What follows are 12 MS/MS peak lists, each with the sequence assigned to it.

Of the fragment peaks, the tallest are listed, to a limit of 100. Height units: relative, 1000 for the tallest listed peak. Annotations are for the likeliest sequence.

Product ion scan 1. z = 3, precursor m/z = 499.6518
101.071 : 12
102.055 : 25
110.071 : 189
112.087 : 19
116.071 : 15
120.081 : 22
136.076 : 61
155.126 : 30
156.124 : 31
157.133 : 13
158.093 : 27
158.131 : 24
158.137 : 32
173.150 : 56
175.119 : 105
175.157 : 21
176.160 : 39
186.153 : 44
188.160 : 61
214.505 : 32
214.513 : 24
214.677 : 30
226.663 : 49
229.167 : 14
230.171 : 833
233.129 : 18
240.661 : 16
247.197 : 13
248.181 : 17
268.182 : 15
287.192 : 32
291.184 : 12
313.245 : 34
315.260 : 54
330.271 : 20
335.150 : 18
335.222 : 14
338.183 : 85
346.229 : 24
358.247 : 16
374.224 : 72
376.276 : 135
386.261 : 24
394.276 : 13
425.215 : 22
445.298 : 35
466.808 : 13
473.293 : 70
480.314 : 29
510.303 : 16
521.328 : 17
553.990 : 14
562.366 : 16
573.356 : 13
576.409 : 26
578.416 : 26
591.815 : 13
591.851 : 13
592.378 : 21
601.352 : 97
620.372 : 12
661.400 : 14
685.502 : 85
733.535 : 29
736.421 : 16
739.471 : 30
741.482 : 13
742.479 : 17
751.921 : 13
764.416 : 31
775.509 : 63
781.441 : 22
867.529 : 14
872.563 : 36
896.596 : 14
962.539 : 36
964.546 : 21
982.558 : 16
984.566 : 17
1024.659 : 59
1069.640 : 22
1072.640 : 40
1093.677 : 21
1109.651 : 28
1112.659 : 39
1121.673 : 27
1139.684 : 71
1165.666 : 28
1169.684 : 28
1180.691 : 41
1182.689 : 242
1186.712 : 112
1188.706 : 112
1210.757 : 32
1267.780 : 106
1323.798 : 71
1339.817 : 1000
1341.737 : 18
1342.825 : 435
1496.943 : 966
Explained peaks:
y(1) 376.276
y(2) 733.535
y(3) 896.596
y(4) 1024.659
y(5)^2 562.366
y(6) 1210.757
b(1) 287.192
b(2) 374.224
b(3) 473.293
b(4) 601.352
b(5) 764.416
b(6) 1121.673
a(2) 346.229
a(3) 445.298
a(4) 573.356
a(5) 736.421
a(6) 1093.677
prec 1496.943
Imm-Q 101.071
Imm-Y 136.076
intact tag 230.171
Likeliest peptide: (+229.16)-GSVQYK(+229.16)K(+229.16)
Confidence: 0.90
Modifications: a TMT 6/10/11-plex tag on the N-terminus, a TMT 6/10/11-plex tag on K6 and a TMT 6/10/11-plex tag on K7; Share of listed intensity explained: 38%; Bond coverage: 6 of 6

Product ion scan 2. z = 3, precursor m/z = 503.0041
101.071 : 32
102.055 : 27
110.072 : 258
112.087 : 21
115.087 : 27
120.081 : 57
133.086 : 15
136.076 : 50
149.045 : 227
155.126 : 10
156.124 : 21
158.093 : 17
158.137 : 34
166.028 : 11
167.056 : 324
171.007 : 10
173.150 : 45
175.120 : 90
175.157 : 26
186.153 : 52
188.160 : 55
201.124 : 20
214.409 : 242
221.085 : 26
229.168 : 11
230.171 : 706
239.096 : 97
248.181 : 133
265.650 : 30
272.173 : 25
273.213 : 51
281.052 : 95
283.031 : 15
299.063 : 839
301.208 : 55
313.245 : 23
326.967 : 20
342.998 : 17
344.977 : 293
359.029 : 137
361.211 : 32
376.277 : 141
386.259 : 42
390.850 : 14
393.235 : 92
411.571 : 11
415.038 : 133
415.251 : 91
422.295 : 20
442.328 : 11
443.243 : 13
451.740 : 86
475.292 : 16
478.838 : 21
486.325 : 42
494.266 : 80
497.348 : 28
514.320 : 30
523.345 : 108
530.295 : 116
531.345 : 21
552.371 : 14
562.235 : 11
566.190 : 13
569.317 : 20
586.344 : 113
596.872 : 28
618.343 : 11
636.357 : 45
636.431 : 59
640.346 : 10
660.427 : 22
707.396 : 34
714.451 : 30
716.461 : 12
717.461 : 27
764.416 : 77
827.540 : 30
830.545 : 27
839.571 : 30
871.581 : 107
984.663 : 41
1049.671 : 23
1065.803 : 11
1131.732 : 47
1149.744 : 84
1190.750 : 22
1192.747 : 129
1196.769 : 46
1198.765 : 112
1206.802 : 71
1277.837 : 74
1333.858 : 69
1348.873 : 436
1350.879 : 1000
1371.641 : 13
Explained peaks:
y(1) 376.277
y(2) 523.345
y(3) 636.431
y(4)^2 497.348
y(6) 1206.802
b(1) 301.208
b(2) 415.251
b(3) 514.320
b(4) 871.581
b(5) 984.663
b(6) 1131.732
a(1) 273.213
a(3) 486.325
Imm-F 120.081
intact tag 230.171
Likeliest peptide: (+229.16)-ANVK(+229.16)IFK(+229.16)
Confidence: 0.90
Modifications: a TMT 6/10/11-plex tag on the N-terminus, a TMT 6/10/11-plex tag on K4 and a TMT 6/10/11-plex tag on K7; Share of listed intensity explained: 20%; Bond coverage: 6 of 6

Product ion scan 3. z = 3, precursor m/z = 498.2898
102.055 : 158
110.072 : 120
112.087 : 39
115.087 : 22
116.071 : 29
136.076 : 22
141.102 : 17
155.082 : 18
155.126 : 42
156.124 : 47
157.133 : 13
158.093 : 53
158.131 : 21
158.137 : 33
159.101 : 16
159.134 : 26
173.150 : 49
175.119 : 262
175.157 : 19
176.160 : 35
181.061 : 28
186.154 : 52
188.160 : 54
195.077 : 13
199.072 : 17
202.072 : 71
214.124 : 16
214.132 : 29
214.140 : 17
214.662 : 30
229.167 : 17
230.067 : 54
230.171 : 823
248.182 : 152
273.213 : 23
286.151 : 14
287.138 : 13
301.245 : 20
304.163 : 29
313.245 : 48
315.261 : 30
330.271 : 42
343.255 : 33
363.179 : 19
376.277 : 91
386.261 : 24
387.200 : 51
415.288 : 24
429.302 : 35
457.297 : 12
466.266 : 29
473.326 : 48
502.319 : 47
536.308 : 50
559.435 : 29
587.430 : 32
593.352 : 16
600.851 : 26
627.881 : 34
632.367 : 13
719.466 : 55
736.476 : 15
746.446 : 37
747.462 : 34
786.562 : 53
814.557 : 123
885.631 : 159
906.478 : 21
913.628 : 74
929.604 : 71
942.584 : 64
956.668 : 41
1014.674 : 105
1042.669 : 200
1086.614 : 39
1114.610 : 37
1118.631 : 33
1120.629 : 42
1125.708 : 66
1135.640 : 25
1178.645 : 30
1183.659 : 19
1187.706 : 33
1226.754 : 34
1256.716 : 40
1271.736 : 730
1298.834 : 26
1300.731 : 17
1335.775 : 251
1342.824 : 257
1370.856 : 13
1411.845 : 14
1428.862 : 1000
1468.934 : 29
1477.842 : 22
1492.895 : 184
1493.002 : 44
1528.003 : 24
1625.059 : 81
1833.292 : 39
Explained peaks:
y(1) 175.119
y(2) 304.163
b(1) 343.255
b(2) 457.297
b(3) 814.557
b(4) 913.628
b(5) 1042.669
y(1)-NH3 158.093
y(2)-H2O 286.151
y(2)-NH3 287.138
y(3)-CH4SO 387.200
y(7)-CH4SO 1086.614
b(6)-CH4SO 1125.708
b(7)-H2O 1300.731
a(1) 315.261
a(2) 429.302
a(3) 786.562
a(4) 885.631
a(5) 1014.674
Imm-E 102.055
Imm-R-NH3 112.087
intact tag 230.171
Likeliest peptide: (+229.16)-LNK(+229.16)VEM(+15.99)ER
Confidence: 0.90
Modifications: a TMT 6/10/11-plex tag on the N-terminus, a TMT 6/10/11-plex tag on K3 and oxidation on M6; Share of listed intensity explained: 32%; Bond coverage: 7 of 7

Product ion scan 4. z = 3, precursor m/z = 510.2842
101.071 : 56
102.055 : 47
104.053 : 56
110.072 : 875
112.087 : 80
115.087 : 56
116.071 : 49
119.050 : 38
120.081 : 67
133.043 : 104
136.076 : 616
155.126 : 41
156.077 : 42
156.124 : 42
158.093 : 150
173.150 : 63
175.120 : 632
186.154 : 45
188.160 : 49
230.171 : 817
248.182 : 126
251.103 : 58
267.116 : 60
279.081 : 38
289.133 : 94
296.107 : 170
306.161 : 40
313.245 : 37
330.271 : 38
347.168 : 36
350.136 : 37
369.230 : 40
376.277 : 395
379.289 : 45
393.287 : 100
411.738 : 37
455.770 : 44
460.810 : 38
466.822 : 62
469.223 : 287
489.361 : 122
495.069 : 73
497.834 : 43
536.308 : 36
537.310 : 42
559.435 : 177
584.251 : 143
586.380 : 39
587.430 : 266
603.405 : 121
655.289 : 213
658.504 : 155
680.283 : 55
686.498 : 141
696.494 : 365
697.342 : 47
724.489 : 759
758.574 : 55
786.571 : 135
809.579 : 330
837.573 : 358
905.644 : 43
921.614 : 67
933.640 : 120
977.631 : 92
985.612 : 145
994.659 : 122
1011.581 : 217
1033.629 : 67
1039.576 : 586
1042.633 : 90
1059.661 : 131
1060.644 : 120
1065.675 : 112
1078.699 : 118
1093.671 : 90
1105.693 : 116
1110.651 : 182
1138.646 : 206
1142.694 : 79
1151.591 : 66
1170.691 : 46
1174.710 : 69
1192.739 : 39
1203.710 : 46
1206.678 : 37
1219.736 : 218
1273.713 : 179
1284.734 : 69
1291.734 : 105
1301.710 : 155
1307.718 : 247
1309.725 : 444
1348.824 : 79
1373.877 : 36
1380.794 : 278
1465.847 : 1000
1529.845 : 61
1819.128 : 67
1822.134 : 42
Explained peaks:
y(1) 175.120
b(1) 587.430
b(2) 686.498
b(3)^2 393.287
b(4)^2 466.822
y(1)-NH3 158.093
y(5)-CH4SO 680.283
a(1) 559.435
a(2) 658.504
Imm-M 104.053
Imm-R-NH3 112.087
Imm-F 120.081
Imm-C(cam) 133.043
intact tag 230.171
Likeliest peptide: (+229.16)-K(+229.16)VVFC(+57.02)M(+15.99)DR
Confidence: 0.90
Modifications: a TMT 6/10/11-plex tag on the N-terminus, a TMT 6/10/11-plex tag on K1, carbamidomethylation on C5 and oxidation on M6; Share of listed intensity explained: 19%; Bond coverage: 5 of 7

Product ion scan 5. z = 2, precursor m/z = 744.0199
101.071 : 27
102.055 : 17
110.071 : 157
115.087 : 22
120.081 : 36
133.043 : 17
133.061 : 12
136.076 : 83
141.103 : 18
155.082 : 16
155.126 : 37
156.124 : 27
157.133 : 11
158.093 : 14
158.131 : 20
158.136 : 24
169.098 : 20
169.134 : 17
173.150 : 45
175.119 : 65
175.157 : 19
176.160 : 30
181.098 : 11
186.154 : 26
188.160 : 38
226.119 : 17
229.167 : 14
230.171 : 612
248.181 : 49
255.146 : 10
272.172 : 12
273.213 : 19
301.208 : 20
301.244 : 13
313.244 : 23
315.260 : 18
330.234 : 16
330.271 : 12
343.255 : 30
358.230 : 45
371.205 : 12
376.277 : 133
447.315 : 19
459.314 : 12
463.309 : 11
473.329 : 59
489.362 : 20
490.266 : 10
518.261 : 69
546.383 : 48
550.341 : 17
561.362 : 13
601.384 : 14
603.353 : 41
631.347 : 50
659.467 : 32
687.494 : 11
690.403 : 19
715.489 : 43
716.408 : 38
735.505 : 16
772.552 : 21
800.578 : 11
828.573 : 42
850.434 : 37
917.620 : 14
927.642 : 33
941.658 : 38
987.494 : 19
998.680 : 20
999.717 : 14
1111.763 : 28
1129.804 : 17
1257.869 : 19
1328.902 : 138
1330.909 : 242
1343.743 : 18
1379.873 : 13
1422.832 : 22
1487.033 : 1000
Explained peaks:
y(1) 376.277
y(2) 489.362
y(3) 546.383
y(4) 659.467
y(4)^2 330.234
y(5) 772.552
y(6) 1129.804
b(1) 358.230
b(2) 715.489
b(3) 828.573
b(4) 941.658
b(5) 998.680
b(6) 1111.763
a(2) 687.494
a(3) 800.578
prec-NH3^2 735.505
prec 1487.033
Imm-Q 101.071
intact tag 230.171
Likeliest peptide: (+229.16)-QK(+229.16)LLGLK(+229.16)
Confidence: 0.90
Modifications: a TMT 6/10/11-plex tag on the N-terminus, a TMT 6/10/11-plex tag on K2 and a TMT 6/10/11-plex tag on K7; Share of listed intensity explained: 53%; Bond coverage: 6 of 6

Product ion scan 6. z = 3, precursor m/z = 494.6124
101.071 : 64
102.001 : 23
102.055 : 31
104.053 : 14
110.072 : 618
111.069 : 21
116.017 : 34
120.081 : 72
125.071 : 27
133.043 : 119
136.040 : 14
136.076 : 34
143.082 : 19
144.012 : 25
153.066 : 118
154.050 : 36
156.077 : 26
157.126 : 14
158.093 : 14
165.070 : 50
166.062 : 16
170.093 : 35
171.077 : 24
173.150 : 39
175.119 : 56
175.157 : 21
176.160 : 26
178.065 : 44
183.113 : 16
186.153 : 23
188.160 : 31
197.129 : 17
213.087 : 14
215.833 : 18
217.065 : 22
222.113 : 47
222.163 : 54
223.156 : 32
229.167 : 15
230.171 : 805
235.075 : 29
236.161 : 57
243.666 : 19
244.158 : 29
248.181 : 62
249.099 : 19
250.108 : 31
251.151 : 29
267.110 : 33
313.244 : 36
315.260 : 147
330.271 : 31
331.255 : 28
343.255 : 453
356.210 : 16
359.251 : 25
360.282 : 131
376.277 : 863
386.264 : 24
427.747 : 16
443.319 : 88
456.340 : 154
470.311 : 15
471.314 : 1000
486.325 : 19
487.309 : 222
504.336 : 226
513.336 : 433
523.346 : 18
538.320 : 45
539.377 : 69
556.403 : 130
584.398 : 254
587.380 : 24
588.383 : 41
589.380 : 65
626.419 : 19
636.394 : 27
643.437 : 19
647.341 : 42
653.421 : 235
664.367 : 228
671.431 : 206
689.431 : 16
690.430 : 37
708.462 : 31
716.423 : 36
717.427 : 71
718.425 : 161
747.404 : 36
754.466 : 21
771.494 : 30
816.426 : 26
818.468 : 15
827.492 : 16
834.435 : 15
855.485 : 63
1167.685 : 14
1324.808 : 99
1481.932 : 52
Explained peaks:
y(1) 376.277
y(2) 504.336
y(3) 664.367
b(1) 343.255
b(2) 471.314
b(3) 584.398
b(4) 671.431
b(5) 818.468
y(1)-NH3 359.251
y(2)-H2O 486.325
y(2)-NH3 487.309
y(2)-NH3^2 244.158
y(3)-NH3 647.341
y(4)-CH4SO 747.404
y(5)-CH4SO 834.435
b(4)-H2O 653.421
b(5)-CH4SO 754.466
a(1) 315.260
a(2) 443.319
a(3) 556.403
a(4) 643.437
SM(+15.99)-H2O internal 217.065
SM(+15.99) internal 235.075
Imm-Q 101.071
Imm-M 104.053
Imm-C(cam) 133.043
intact tag 230.171
Likeliest peptide: (+229.16)-LQISM(+15.99)C(+57.02)QK(+229.16)
Confidence: 0.99
Modifications: a TMT 6/10/11-plex tag on the N-terminus, oxidation on M5, carbamidomethylation on C6 and a TMT 6/10/11-plex tag on K8; Share of listed intensity explained: 58%; Bond coverage: 7 of 7

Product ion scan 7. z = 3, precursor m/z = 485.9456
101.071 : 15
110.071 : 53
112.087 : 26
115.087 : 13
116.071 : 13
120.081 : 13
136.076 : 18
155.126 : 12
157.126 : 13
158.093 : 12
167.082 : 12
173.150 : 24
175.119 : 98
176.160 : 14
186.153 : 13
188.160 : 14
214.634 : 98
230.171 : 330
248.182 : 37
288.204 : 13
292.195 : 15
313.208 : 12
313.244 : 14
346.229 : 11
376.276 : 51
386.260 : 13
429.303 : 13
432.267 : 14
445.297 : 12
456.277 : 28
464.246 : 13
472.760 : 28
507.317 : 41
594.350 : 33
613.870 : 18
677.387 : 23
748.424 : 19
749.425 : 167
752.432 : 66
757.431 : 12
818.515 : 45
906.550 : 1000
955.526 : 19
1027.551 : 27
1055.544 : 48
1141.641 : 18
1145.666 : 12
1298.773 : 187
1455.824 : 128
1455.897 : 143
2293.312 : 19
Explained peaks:
y(1) 175.119
y(2) 288.204
y(7) 757.431
b(7)^2 464.246
b(8) 1055.544
y(1)-NH3 158.093
b(2)-NH3 456.277
a(8) 1027.551
prec 1455.824
Imm-Q 101.071
Imm-R-NH3 112.087
intact tag 230.171
Likeliest peptide: (+229.16)-SRPEGNGQLLR
Confidence: 0.90
Modifications: a TMT 6/10/11-plex tag on the N-terminus; Share of listed intensity explained: 24%; Bond coverage: 5 of 10

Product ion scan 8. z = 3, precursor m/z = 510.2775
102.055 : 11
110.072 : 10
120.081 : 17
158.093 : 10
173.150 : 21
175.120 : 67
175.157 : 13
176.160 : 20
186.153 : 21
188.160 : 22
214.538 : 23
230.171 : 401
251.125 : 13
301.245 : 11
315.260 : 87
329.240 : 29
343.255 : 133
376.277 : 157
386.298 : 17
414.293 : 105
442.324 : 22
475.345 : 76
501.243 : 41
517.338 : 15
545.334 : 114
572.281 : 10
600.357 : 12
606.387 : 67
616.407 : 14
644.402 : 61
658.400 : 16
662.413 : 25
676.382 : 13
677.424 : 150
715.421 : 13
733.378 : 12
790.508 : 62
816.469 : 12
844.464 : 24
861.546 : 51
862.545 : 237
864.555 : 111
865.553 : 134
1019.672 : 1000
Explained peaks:
y(1) 175.120
y(4) 501.243
y(4)^2 251.125
y(5) 572.281
b(1) 329.240
b(2) 442.324
b(4) 658.400
b(5) 715.421
b(6) 844.464
y(1)-NH3 158.093
a(1) 301.245
a(6) 816.469
Imm-E 102.055
intact tag 230.171
Likeliest peptide: (+229.16)-VLTDGELAPNDR
Confidence: 0.90
Modifications: a TMT 6/10/11-plex tag on the N-terminus; Share of listed intensity explained: 20%; Bond coverage: 8 of 11

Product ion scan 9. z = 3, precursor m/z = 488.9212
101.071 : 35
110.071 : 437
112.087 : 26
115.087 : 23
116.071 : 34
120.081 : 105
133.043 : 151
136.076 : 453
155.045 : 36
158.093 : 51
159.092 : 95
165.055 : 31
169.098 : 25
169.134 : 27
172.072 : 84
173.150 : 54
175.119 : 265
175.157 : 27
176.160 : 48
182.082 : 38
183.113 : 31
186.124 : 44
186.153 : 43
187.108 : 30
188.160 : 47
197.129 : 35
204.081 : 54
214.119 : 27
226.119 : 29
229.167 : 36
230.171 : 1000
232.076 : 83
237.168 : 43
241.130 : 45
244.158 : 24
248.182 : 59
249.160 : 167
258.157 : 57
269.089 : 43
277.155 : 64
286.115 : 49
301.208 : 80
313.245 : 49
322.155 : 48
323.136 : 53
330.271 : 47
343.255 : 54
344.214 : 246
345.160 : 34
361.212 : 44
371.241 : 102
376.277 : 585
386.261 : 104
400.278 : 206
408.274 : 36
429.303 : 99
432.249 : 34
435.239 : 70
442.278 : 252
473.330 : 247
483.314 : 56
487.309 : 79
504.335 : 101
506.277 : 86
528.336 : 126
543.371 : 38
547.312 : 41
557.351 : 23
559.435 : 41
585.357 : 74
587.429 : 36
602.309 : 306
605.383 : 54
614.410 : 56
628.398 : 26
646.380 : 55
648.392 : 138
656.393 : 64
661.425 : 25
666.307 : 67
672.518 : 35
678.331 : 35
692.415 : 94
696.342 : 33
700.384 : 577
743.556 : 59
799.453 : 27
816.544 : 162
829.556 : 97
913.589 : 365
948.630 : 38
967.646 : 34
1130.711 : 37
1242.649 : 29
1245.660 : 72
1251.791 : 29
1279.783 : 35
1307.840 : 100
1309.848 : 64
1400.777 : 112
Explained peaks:
y(1) 175.119
y(2) 322.155
y(3) 435.239
y(4) 506.277
y(5) 666.307
b(1) 344.214
b(3) 528.336
b(4) 585.357
b(5) 700.384
b(6) 799.453
y(1)-NH3 158.093
y(2)-CH4SO 258.157
y(3)-CH4SO 371.241
y(4)-CH4SO 442.278
y(5)-CH4SO 602.309
a(2) 429.303
Imm-R-NH3 112.087
Imm-C(cam) 133.043
intact tag 230.171
Likeliest peptide: (+229.16)-NLAGDVC(+57.02)AIM(+15.99)R
Confidence: 0.99
Modifications: a TMT 6/10/11-plex tag on the N-terminus, carbamidomethylation on C7 and oxidation on M10; Share of listed intensity explained: 36%; Bond coverage: 9 of 10

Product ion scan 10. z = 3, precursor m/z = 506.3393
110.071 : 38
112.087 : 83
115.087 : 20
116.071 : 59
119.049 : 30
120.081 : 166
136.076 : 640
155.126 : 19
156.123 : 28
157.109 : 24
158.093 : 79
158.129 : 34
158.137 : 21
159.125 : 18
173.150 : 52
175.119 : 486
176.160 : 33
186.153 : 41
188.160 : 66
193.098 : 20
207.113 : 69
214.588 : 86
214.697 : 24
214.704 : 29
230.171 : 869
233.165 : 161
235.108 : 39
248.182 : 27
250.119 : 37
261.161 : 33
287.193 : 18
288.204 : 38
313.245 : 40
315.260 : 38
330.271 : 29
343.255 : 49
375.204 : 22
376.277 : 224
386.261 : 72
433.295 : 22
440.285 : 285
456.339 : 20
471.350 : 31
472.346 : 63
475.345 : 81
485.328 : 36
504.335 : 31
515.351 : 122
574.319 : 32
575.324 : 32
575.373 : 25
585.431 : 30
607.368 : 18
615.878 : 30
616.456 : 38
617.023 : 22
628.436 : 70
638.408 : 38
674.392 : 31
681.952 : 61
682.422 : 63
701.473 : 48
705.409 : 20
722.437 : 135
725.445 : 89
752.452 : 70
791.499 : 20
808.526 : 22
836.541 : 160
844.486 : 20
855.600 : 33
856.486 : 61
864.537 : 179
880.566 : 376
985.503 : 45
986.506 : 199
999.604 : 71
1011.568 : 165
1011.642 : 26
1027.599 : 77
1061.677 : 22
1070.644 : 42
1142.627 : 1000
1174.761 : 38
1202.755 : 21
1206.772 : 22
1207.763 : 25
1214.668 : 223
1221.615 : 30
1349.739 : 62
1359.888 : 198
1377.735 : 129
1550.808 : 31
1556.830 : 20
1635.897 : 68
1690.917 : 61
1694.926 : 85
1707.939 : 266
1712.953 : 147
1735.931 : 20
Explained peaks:
y(1) 376.277
y(2) 433.295
y(3) 504.335
y(4) 575.373
y(6) 1061.677
y(7) 1174.761
b(1) 343.255
b(2) 456.339
a(1) 315.260
intact tag 230.171
Likeliest peptide: (+229.16)-LIK(+229.16)EAAGK(+229.16)
Confidence: 0.90
Modifications: a TMT 6/10/11-plex tag on the N-terminus, a TMT 6/10/11-plex tag on K3 and a TMT 6/10/11-plex tag on K8; Share of listed intensity explained: 14%; Bond coverage: 6 of 7

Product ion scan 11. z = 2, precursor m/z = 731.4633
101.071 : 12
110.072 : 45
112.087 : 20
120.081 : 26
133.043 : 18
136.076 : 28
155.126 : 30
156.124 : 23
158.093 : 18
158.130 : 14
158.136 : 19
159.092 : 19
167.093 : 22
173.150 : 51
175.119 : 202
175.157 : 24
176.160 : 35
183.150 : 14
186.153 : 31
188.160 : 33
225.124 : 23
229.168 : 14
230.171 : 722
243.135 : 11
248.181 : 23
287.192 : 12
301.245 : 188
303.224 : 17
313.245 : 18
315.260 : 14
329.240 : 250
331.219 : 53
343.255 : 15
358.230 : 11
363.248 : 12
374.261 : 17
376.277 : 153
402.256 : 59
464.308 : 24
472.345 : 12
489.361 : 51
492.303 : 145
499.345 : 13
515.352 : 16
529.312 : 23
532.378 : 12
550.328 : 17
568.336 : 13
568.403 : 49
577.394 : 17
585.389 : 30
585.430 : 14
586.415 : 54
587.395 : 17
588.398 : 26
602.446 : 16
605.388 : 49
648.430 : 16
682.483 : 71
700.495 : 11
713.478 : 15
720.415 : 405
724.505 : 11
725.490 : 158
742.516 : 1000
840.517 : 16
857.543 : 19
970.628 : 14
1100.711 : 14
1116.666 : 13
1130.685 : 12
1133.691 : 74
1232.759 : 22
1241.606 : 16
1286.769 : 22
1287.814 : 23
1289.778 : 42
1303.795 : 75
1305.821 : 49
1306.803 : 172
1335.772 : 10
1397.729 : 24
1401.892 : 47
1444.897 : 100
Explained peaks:
y(1) 175.119
y(2) 532.378
y(4) 742.516
y(5) 857.543
y(6) 970.628
y(7) 1133.691
b(1) 329.240
b(2) 492.303
b(3) 605.388
b(4) 720.415
b(7) 1287.814
y(1)-NH3 158.093
y(2)-NH3 515.352
y(4)-H2O 724.505
y(4)-NH3 725.490
y(4)-NH3^2 363.248
y(5)-NH3 840.517
y(7)-NH3 1116.666
a(1) 301.245
a(2) 464.308
a(3) 577.394
PLK(+229.16) internal 568.403
Imm-R-NH3 112.087
Imm-Y 136.076
intact tag 230.171
Likeliest peptide: (+229.16)-VYIDPLK(+229.16)R
Confidence: 0.99
Modifications: a TMT 6/10/11-plex tag on the N-terminus and a TMT 6/10/11-plex tag on K7; Share of listed intensity explained: 65%; Bond coverage: 6 of 7

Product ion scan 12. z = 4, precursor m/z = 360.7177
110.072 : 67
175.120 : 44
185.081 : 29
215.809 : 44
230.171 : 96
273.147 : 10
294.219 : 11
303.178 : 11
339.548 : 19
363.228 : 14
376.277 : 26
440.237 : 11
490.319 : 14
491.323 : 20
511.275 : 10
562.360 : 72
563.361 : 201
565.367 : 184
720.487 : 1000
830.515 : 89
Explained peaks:
y(1) 175.120
y(2) 303.178
y(3) 440.237
y(4) 511.275
b(1)^2 294.219
b(3) 830.515
Imm-H 110.072
intact tag 230.171
Likeliest peptide: (+229.16)-K(+229.16)QDVAHQR
Confidence: 0.90
Modifications: a TMT 6/10/11-plex tag on the N-terminus and a TMT 6/10/11-plex tag on K1; Share of listed intensity explained: 17%; Bond coverage: 6 of 7

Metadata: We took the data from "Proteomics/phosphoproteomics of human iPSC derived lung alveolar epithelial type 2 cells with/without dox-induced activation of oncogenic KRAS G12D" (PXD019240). The sample comes from Homo sapiens. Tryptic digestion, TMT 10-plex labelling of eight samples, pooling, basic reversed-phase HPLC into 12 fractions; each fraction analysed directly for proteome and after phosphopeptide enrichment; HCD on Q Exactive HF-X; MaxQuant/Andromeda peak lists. Digested with trypsin. Instrument: Q Exactive HF-X. The peak lists were processed by MaxQuant, which moves fragments of known charge to their 1+ m/z.